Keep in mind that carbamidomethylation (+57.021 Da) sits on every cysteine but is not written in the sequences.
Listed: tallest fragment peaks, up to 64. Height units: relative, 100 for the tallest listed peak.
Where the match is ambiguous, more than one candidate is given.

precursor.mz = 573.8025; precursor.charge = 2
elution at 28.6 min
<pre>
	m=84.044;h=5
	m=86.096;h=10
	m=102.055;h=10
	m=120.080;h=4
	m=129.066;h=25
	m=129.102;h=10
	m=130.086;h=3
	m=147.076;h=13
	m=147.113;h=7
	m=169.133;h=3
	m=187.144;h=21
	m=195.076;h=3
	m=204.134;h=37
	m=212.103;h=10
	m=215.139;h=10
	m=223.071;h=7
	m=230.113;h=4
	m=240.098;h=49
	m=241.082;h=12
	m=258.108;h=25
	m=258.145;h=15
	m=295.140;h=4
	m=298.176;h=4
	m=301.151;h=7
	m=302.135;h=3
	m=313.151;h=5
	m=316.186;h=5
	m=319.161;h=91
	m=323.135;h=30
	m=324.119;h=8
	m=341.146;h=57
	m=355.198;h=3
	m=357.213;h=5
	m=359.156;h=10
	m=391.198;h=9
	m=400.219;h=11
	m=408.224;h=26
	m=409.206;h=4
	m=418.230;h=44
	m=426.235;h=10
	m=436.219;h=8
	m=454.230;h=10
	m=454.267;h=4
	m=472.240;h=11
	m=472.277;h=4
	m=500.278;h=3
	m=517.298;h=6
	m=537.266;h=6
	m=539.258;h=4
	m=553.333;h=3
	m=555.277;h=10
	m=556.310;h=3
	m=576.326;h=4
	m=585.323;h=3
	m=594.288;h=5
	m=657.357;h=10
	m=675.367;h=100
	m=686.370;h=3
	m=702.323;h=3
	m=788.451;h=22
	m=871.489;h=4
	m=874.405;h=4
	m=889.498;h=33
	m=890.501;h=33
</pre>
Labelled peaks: 84.044 imm. E-18 | 86.096 imm. L/I | 102.055 a1 | 129.102 y1-18 | 130.086 y1-17 | 147.113 y1 | 187.144 int(TI-28) | 204.134 y2 | 215.139 int(TI) | 230.113 a2 | 240.098 b2-18 | 241.082 b2-17 | 258.108 b2 | 258.145 int(TGV) | 298.176 int(TIT-18) | 301.151 y3-18 | 302.135 y3-17 | 316.186 int(TIT) | 319.161 y3 | 341.146 b3-18 | 357.213 int(TGVV) | 359.156 b3 | 400.219 y4-18 | 418.230 y4 | 454.230 b4-18 | 472.240 b4 | 517.298 y5 | 555.277 b5-18 | 657.357 y7-18 | 675.367 y7 | 788.451 y8 | 871.489 y9-18 | 889.498 y9 | 890.501 y9 isotope
Candidate sequences: {"EQTITGVVN[Deamidated]GK": "confident, 99%"}
Modified residues: deamidation on N9; Chemical formula: C48H83N13O19; Calculated mass: 1145.5928 Da; Share of listed intensity explained: 76%; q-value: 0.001; Measured neutral mass: 1145.590 Da; Order taken from the database: E1-Q2, T5-G6

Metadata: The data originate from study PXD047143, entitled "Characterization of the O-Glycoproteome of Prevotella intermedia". The sample was sourced from Prevotella intermedia ATCC 25611 = DSM 20706. Sample conditions: strain: ATCC 25611. Protein digestion was performed with trypsin. Spectra from Orbitrap Fusion Lumos.